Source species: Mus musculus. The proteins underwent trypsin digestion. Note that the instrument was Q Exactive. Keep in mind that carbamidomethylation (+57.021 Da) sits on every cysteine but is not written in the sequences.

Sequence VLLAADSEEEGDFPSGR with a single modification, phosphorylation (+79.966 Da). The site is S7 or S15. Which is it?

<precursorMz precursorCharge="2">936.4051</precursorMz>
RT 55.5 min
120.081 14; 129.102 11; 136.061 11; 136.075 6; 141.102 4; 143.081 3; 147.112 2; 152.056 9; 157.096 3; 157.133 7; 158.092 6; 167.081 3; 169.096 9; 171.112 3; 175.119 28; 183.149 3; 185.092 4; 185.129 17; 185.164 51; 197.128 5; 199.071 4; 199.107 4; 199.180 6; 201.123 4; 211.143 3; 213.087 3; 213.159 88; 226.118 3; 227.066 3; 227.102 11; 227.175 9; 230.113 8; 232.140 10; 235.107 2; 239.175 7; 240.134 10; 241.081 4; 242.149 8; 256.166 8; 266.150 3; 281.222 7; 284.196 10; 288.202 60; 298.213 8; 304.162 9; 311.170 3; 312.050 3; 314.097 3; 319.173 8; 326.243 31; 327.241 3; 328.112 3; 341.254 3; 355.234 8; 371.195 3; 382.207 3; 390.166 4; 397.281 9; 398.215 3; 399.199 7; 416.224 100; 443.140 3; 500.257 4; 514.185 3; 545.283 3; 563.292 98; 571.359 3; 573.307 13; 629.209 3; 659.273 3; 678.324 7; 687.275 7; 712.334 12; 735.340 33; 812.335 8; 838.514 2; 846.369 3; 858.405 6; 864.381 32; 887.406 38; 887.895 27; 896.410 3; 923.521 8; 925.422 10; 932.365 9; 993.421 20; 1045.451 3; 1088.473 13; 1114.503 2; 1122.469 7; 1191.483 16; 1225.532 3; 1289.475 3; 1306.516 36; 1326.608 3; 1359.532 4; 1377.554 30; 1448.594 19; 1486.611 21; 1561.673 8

The peptide is VLLAADS[Phospho]EEEGDFPSGR, with the modification on S7. Agreement with y(4) at 416.224, y(5) at 563.292 and y(7) at 735.340 is found for S7 but not for S15.

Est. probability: 0.99
Identified fragments: 120.08 -> imm. F; 143.08 -> internal AA; 157.10 -> internal PS-CO; 157.13 -> internal LA-CO; 158.09 -> y(1)-NH3; 167.08 -> internal PS-H2O; 175.12 -> y(1); 185.09 -> internal PS; 185.13 -> internal LA; 185.16 -> a(2); 199.18 -> internal LL-CO; 213.16 -> b(2); 227.18 -> internal LL; 232.14 -> y(2); 256.17 -> internal LAA; 298.21 -> internal LLA; 319.17 -> y(3); 326.24 -> b(3); 371.20 -> internal LAAD; 397.28 -> b(4); 398.22 -> y(4)-H2O; 399.20 -> y(4)-NH3; 416.22 -> y(4); 545.28 -> y(5)-H2O; 563.29 -> y(5); 678.32 -> y(6); 735.34 -> y(7); 846.37 -> y(8)-H2O; 864.38 -> y(8); 993.42 -> y(9); 1122.47 -> y(10); 1191.48 -> y(11)-H3PO4; 1289.48 -> y(11); 1306.52 -> y(12)-H3PO4; 1377.55 -> y(13)-H3PO4; 1448.59 -> y(14)-H3PO4; 1561.67 -> y(15)-H3PO4